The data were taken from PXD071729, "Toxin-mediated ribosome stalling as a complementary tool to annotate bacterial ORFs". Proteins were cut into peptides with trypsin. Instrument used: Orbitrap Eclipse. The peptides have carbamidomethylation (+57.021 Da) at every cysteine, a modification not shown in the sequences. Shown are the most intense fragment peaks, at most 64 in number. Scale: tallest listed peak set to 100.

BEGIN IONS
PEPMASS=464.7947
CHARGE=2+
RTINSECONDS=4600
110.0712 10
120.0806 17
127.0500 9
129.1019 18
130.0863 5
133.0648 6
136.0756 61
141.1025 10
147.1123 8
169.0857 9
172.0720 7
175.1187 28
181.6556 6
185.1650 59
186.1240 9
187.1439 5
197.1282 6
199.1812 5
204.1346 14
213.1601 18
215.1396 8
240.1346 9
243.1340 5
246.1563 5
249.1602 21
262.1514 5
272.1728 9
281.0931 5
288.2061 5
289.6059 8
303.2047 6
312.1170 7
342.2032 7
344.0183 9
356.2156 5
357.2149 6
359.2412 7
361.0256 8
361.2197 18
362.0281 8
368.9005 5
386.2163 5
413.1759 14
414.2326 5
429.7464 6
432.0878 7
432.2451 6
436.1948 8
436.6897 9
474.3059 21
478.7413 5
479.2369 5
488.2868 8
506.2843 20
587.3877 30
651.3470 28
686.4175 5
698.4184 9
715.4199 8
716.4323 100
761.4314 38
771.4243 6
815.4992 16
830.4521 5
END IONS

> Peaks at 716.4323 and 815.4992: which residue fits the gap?
That is a gap of 99.0669, so it matches valine (V) (residue mass 99.0684).

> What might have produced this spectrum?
{"LVELLVSR": "almost certain, 99%"}

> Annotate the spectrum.
y1	175.1187
a2	185.1650
b2	213.1601
y2	262.1514
b3	342.2032
int ELL	356.2156
y3	361.2197
y4	474.3059
y5	587.3877
y6-18	698.4184
y6	716.4323
y7	815.4992

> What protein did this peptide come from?
Conserved protein (Rv0052, I6Y6S3), residues 138 to 145.